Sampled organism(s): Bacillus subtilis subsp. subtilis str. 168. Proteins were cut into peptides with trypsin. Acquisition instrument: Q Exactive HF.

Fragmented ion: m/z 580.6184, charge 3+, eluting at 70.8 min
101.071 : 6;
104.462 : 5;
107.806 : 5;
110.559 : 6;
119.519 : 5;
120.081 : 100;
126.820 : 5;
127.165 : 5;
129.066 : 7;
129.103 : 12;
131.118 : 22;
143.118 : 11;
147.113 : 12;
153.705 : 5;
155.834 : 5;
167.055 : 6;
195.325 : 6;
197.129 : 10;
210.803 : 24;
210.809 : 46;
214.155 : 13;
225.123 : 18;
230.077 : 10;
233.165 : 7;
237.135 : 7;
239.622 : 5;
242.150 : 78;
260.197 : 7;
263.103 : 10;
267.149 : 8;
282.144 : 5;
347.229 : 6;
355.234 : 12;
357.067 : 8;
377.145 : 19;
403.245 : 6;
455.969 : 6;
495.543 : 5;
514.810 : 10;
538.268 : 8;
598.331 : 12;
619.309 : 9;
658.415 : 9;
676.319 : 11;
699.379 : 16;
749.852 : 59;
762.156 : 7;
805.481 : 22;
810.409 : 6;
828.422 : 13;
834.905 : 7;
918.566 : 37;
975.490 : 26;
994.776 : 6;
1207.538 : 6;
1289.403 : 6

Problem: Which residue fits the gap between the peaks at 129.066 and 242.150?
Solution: Subtraction gives 113.084, which matches the residue mass of leucine or isoleucine (L/I) (113.084).

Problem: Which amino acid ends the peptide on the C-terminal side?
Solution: K (lysine).

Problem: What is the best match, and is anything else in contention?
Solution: AGIFDNFFETGGHSLK
Match confidence: 0.99
Competing matches: -

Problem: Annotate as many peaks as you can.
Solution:
* 101.071 = a(2)
* 120.081 = imm(F)
* 129.066 = b(2)
* 129.103 = y(1)-18
* 147.113 = y(1)
* 214.155 = a(3)
* 230.077 = int. DN
* 242.150 = b(3)
* 260.197 = y(2)
* 263.103 = int. FD
* 347.229 = y(3)
* 377.145 = int. FDN
* 598.331 = y(6)
* 676.319 = y(12)^2
* 699.379 = y(7)
* 749.852 = y(13)^2
* 810.409 = y(8)-18
* 828.422 = y(8)
* 834.905 = y(15)^2
* 975.490 = y(9)